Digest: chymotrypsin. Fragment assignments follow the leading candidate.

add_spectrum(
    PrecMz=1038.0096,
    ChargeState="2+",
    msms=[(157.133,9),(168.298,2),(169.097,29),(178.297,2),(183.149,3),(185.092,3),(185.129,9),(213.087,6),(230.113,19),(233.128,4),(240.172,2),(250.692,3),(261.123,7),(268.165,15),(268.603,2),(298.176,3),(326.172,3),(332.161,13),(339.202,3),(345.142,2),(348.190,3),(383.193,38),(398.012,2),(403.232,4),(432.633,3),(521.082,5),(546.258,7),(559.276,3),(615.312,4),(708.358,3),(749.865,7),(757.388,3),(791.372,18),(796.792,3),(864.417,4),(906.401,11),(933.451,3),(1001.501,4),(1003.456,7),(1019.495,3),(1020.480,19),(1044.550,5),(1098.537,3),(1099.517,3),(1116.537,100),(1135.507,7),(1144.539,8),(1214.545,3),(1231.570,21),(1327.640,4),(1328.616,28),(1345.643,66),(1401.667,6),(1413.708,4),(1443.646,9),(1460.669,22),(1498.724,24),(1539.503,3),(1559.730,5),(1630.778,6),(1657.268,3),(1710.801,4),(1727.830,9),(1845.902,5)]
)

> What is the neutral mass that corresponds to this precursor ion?
2074.005 Da = 2 × (m/z − 1.00728).

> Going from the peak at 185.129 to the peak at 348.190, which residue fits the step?
Subtraction gives 163.061, which matches the residue mass of tyrosine (Y) (163.063).

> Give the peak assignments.
230.113 = y2 +PN, 345.142 = y3 +D, 933.451 = y8, 1020.480 = y9 +S, 1135.507 = y10 +D, 1345.643 = y12 +PL, 1460.669 = y13 +D, 1559.730 = y14 +V, 1630.778 = y15 +A, 1727.830 = y16 +P, 864.417 = y16 2+, 185.129 = b2 +AI, 348.190 = b3 +Y, 1845.902 = b17, 213.087 = y2-NH3, 1003.456 = y9-NH3, 1231.570 = y11-NH3, 1327.640 = y12-H2O, 1328.616 = y12-NH3, 1443.646 = y13-NH3, 1710.801 = y16-NH3, 157.133 = a2, 169.097 = internal PA, 233.128 = internal YP-CO, 261.123 = internal YP, 268.165 = internal PAV, 326.172 = internal DPL, 332.161 = internal YPA, 383.193 = internal PAVD

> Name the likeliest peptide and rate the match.
AIYPAVDPLDSTSRIMDPN (99%)

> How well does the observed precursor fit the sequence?
Calculated m/z: 1038.0093; error: +0.3 ppm.

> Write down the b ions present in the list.
b2, b3 and b17.

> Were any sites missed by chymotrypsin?
1 in total, after L9.